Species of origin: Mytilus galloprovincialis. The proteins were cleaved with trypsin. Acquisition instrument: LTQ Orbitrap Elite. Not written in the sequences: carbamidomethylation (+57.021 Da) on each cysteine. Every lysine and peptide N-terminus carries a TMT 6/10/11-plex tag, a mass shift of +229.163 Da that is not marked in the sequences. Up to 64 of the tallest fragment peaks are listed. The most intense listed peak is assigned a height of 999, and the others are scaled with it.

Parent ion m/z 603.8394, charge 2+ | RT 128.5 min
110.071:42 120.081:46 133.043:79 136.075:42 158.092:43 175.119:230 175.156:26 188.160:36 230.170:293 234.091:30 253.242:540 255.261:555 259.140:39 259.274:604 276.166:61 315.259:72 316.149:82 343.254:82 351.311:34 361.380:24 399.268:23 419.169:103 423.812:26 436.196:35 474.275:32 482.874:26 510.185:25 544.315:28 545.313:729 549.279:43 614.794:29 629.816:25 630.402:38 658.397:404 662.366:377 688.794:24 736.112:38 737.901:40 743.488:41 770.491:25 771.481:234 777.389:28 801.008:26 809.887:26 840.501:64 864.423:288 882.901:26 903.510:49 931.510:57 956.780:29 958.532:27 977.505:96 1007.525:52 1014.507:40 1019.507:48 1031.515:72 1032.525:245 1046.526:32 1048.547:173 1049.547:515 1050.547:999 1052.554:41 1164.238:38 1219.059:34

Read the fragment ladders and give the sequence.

The precursor's neutral mass is 1205.664 Da, given m/z 603.8394 and charge 2+.

The y series is read from the C-terminus and starts from water plus a proton (19.018):
y1 175.119: +156.101 = R
y2 276.166: +101.047 = T
y3 436.196: +160.030 = C(+57.02)
y4 549.279: +113.083 = L/I
y5 662.366: +113.087 = L/I
y6 777.389: +115.023 = D
y7 864.423: +87.034 = S
Whole peptide (MH+) minus the last y ion: 342.25 = L/I with the terminal +229.16

b series | from N-terminus | start H+ (1.007):
b1 343.254: +342.247 = L/I with the terminal +229.16
b3 545.313: +202.059 = possibly A + M, or D + S (order not shown)
b4 658.397: +113.084 = L/I
b5 771.481: +113.084 = L/I
b6 931.510: +160.029 = C(+57.02)
Between the last b ion and the whole peptide (MH+ - H2O): 257.15 = possibly R + T (order not shown)

matched_peptide = LSDILCTR; calculated_mass = 1205.664 Da. The mass differences alone cannot distinguish L from I.

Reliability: 99%
Annotated peaks:
175.119	y1
276.166	y2
436.196	y3
549.279	y4
662.366	y5
777.389	y6
864.423	y7
343.254	b1
545.313	b3
658.397	b4
771.481	b5
931.510	b6
158.092	y1-NH3
259.140	y2-NH3
419.169	y3-NH3
315.259	a1
630.402	a4
743.488	a5
903.510	a6
316.149	internal SDI
133.043	Imm-C(cam)
230.170	whole tag